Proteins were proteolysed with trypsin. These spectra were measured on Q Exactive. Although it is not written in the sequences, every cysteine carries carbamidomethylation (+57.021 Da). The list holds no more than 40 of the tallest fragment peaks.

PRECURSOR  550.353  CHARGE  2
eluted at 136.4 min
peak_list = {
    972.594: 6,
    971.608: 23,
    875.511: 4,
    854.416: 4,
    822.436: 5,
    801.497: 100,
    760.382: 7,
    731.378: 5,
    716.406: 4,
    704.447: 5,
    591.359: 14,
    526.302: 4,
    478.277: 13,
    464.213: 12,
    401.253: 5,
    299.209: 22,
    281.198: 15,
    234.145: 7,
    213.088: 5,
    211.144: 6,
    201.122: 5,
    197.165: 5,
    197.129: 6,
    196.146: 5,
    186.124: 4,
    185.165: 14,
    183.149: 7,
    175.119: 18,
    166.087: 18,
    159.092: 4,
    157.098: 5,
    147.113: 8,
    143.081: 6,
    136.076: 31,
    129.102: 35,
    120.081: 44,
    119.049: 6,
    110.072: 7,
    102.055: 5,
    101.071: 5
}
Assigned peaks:
| m/z | ion |
|---|---|
| 175.119 | y1 |
| 478.277 | y4 |
| 591.359 | y5 |
| 704.447 | y6 |
| 801.497 | y7 |
| 401.253 | y7++ |
| 971.608 | y9 |
| 186.124 | b2 |
| 299.209 | b3 |
| 281.198 | b3-H2O |
| 129.102 | int. GV-CO |
| 157.098 | int. GV |
| 183.149 | int. LP-CO |
| 211.144 | int. LP |
| 120.081 | imm. F |
ID: KGLPILGVFR
Posterior probability: 0.99
Modifications: none; Calculated monoisotopic mass: 1098.6913 Da; Backbone bonds with an ion: 7 of 9; Neutral mass: 1098.691 Da; Order taken from the database: G7-F9